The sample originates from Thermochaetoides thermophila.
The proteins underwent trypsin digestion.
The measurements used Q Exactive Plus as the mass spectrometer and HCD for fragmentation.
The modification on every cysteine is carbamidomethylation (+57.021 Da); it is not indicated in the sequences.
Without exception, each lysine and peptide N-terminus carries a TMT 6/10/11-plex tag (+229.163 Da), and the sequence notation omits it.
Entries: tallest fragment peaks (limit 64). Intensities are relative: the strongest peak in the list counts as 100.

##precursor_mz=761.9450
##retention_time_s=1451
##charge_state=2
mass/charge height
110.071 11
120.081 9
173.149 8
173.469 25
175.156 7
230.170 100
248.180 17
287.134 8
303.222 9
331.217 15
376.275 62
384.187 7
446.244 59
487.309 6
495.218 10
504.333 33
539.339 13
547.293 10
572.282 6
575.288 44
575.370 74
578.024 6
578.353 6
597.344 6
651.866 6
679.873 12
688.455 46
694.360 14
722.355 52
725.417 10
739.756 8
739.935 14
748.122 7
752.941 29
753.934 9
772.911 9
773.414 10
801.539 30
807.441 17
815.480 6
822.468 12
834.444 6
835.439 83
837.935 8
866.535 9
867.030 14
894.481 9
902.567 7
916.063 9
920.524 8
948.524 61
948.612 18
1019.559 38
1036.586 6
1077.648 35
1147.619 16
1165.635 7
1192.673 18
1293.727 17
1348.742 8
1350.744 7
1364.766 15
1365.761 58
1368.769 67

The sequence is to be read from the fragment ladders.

The 2+ precursor ion, m/z 761.9450, has neutral mass 1521.875 Da.

y ladder, read from the C-terminal end, beginning with water plus a proton (19.018):
y1 376.275: +357.257 = K(+229.16)
y2 504.333: +128.058 = Q
y3 575.370: +71.037 = A
y4 688.455: +113.085 = L/I
y5 801.539: +113.084 = L/I
y6 948.612: +147.073 = F
y7 1077.648: +129.036 = E
y8 1192.673: +115.025 = perhaps D
Between the last y ion and the whole peptide (MH+): 330.21 = T with the terminal +229.16

The b series is read from the N-terminus and starts from a proton (1.007):
b1 331.217: +330.210 = T with the terminal +229.16
b2 446.244: +115.027 = perhaps D
b3 575.288: +129.044 = E
b4 722.355: +147.067 = F
b5 835.439: +113.084 = L/I
b6 948.524: +113.085 = L/I
b7 1019.559: +71.035 = A
b8 1147.619: +128.060 = Q
The last b ion falls 357.25 short of MH+ minus water, which corresponds to K(+229.16)

Sequence with mass gaps: T[115.027]EFLLAQK. Mass does not tell L from I, so L stands for either.

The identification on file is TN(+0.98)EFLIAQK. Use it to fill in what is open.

The gap of 115.027 is N(+0.98), calculated 115.027.
Its calculated mass is 1521.881 Da, and the precursor gives 1521.875.

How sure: 99%
Interpreted peaks: y1 (376.28), y2 (504.33), y3 (575.37), y4 (688.46), y5 (801.54), y6 (948.61), y7 (1077.65), y8 (1192.67), b1 (331.22), b2 (446.24), b3 (575.29), b4 (722.36), b5 (835.44), b6 (948.52), b7 (1019.56), b8 (1147.62), y2-NH3 (487.31), a1 (303.22), a3 (547.29), a4 (694.36), a5 (807.44), a6 (920.52), precursor-H2O++ (752.94), immonium F (120.08), intact tag (230.17)